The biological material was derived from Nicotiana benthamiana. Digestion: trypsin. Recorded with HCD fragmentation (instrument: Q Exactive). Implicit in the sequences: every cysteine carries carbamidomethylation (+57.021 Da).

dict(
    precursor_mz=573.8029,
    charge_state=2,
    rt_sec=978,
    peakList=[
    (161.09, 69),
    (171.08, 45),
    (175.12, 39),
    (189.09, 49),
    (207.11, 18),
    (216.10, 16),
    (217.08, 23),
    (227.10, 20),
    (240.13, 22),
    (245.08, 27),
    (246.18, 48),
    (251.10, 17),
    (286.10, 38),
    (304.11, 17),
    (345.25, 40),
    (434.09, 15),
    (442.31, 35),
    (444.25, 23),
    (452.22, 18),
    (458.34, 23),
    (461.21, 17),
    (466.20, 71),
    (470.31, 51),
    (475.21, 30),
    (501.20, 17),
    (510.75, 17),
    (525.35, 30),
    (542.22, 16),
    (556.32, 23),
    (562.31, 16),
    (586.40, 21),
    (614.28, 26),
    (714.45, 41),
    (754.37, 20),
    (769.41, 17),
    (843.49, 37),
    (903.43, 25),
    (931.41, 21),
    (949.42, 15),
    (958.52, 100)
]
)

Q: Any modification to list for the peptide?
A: No.

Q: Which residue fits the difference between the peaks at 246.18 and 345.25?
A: Delta = 99.07; match: valine (V) (residue mass 99.07).

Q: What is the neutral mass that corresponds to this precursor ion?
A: Neutral mass: 1145.591 Da; formula: (m/z − 1.00728) × 2.

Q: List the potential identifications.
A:
1) STDEQQIVVK [99%]

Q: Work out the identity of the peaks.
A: 246.18: y2; 345.25: y3; 458.34: y4; 586.40: y5; 714.45: y6; 843.49: y7; 958.52: y8; 189.09: b2; 304.11: b3; 171.08: b2-H2O; 286.10: b3-H2O; 161.09: a2; 217.08: int TD; 245.08: int DE; 501.20: int DEQQ